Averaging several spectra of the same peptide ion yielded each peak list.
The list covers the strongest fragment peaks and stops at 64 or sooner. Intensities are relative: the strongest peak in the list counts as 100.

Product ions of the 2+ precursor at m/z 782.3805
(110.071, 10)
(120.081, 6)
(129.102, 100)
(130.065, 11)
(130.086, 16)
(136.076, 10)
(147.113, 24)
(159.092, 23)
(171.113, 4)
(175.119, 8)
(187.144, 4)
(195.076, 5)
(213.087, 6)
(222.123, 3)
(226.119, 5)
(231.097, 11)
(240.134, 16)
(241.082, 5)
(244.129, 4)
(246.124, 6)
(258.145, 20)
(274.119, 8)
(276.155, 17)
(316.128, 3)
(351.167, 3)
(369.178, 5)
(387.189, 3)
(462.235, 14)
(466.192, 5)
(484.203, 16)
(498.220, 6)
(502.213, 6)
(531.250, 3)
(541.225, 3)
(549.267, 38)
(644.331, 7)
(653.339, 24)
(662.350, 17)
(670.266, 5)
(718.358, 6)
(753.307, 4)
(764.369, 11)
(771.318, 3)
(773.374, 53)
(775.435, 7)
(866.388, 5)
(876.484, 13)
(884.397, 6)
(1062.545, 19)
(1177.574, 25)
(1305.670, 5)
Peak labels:
* 147.113 = y1 +K
* 276.155 = y2 +E
* 462.235 = y3 +W
* 549.267 = y4 +S
* 662.350 = y5 +I
* 775.435 = y6 +I
* 876.484 = y7 +T
* 1062.545 = y9 +GE
* 1177.574 = y10 +D
* 1305.670 = y11 +K
* 653.339 = y11(2+)
* 387.189 = b3 +EEK
* 502.213 = b4 +D
* 129.102 = y1-H2O
* 130.086 = y1-NH3
* 258.145 = y2-H2O
* 531.250 = y4-H2O
* 241.082 = b2-H2O
* 369.178 = b3-H2O
* 484.203 = b4-H2O
* 541.225 = b5-H2O
* 670.266 = b6-H2O
* 771.318 = b7-H2O
* 884.397 = b8-H2O
* 231.097 = a2
* 773.374 = precursor-H2O(2+)
* 244.129 = KD internal
* 246.124 = SW-CO internal
* 274.119 = SW internal
* 316.128 = WE internal
* 159.092 = immonium W
Match: EEKDGETIISWEK, probability 99%
Calculated mass: 1562.7464 Da

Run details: Sampled organism(s): Escherichia coli. Note that fragmentation was by HCD.